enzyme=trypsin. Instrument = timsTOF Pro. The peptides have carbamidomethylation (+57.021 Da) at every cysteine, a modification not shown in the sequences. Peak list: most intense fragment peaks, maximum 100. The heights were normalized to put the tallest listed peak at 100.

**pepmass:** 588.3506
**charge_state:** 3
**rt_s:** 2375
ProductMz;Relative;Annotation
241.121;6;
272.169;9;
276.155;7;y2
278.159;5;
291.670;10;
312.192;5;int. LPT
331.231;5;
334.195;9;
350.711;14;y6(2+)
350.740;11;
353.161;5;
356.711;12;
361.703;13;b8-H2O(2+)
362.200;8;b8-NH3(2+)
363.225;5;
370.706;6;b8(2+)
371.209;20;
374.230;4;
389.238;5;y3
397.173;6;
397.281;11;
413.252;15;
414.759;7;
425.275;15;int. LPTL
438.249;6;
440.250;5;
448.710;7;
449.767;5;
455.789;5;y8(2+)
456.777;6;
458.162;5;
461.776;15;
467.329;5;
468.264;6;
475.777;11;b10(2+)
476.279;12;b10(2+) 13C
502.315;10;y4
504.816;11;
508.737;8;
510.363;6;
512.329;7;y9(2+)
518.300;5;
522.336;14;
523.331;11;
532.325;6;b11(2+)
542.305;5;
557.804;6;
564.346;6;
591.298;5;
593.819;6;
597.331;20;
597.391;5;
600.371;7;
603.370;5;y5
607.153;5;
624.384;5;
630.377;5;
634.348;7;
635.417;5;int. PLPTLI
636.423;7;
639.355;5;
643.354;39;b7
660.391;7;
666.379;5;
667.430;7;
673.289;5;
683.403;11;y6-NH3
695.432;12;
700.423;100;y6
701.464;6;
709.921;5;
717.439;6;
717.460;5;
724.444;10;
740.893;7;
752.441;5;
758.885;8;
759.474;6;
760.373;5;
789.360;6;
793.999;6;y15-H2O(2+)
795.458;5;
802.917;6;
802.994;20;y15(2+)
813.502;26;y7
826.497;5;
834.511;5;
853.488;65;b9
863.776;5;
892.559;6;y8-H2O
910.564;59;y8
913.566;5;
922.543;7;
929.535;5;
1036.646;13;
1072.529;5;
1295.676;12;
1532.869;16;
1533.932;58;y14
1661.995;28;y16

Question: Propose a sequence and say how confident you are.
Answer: TGATVRGPIPLPTLIEK [99%]

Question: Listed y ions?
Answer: y2, y3, y4, y5, y6, y7, y8, y9, y14, y15 and y16.

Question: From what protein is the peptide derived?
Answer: Small ribosomal subunit protein uS10 (rpsJ, B8H4D3), residues 32 to 48.

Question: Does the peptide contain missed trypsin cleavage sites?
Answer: Cleavage did not occur after R6; the total is 1.